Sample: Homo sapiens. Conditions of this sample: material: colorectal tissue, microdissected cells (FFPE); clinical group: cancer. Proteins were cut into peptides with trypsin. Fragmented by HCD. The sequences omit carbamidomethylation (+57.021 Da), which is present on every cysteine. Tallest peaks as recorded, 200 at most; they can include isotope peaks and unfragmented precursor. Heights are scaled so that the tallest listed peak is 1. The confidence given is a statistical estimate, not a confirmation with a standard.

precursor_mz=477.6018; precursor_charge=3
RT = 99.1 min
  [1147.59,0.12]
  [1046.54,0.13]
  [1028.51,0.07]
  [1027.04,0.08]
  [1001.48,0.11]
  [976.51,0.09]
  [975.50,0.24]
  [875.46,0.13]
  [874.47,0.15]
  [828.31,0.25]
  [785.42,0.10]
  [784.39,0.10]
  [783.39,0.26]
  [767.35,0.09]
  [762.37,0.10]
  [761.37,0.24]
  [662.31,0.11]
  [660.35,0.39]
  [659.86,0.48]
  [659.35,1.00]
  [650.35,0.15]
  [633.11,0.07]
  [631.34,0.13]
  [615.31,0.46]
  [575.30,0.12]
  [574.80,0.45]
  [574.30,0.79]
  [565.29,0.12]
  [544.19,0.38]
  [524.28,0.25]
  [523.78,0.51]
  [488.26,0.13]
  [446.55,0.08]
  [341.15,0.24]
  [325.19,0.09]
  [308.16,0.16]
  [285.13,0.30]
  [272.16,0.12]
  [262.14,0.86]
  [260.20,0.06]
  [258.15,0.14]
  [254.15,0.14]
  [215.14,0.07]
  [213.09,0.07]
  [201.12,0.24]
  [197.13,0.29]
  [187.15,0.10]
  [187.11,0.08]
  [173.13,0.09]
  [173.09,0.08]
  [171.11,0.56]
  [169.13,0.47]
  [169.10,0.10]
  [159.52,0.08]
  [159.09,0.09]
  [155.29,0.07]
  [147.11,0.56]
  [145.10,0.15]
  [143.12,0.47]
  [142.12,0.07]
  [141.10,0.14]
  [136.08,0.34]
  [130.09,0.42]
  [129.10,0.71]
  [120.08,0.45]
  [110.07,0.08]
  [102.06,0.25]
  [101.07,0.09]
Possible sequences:
1) LGLTATLVREDDK - almost certain, 99%
Modifications: none
Monoisotopic mass: 1429.7777 Da
Precursor neutral mass: 1429.784 Da
What each peak is: y12²⁺ at 659.35, y2 at 262.14, y10²⁺ at 574.30, y1-H2O at 129.10, y1 at 147.11, b2 at 171.11, y9²⁺ at 523.78, y12²⁺ iso1 at 659.86, a2 at 143.12, y10²⁺ iso1 at 574.80, y1-NH3 at 130.09, y12²⁺ iso2 at 660.35, int LT-H2O at 197.13, imm E at 102.06, y8 at 975.50, y6 at 761.37, y7 at 874.47, int TA-CO at 145.10, y12-H2O²⁺ at 650.35, int GLT-H2O at 254.15, y7 iso1 at 875.46, y9 at 1046.54, y8²⁺ at 488.26, y10²⁺ iso2 at 575.30, int GLT at 272.16, y10-H2O²⁺ at 565.29, y10 at 1147.59, y5 at 662.31, int LT-CO at 187.15, y6 iso1 at 762.37, y8 iso1 at 976.51, int TA at 173.09, int LT at 215.14